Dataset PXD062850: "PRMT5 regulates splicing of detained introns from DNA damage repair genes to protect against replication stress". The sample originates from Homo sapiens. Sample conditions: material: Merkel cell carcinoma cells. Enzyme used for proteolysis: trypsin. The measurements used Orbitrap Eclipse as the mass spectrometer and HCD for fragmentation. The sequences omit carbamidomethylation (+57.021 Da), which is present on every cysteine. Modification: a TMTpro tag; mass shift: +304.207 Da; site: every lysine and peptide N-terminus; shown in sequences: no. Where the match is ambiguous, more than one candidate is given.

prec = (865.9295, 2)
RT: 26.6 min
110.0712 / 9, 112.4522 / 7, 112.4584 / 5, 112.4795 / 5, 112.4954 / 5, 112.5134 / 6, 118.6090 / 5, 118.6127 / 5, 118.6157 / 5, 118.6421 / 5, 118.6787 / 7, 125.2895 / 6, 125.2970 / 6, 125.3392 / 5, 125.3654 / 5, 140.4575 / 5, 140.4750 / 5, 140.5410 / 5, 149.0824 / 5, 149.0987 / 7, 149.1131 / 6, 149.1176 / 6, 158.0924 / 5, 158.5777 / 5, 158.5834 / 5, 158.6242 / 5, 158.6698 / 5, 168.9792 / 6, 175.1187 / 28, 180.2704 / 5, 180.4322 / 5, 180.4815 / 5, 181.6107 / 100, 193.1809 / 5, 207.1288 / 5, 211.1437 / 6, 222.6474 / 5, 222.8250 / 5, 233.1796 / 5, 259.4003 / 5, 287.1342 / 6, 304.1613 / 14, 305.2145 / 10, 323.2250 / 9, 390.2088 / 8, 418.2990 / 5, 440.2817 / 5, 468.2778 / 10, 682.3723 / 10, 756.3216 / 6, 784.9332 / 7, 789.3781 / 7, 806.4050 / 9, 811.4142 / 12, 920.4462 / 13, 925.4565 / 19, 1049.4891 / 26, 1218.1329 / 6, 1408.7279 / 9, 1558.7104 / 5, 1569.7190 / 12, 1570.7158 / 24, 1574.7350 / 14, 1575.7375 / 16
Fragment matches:
ion	m/z
y1 +R	175.1187
y2 +E	304.1613
y6	806.4050
y7 +N	920.4462
y8 +E	1049.4891
b1 +Y	468.2778
b3 +VD	682.3723
b4 +E	811.4142
b5 +N	925.4565
y1-NH3	158.0924
y2-NH3	287.1342
y6-NH3	789.3781
a1	440.2817
whole tag	305.2145
Potential peptides:
* YVDENPLYEER [confident]
PTMs: only the fixed ones
Molecular formula: C71[13C]7H116N16[15N]2O26
Monoisotopic mass: 1729.8484 Da
Precursor error: -2.3 ppm
Intensity explained: 29%
Precursor neutral mass: 1729.844 Da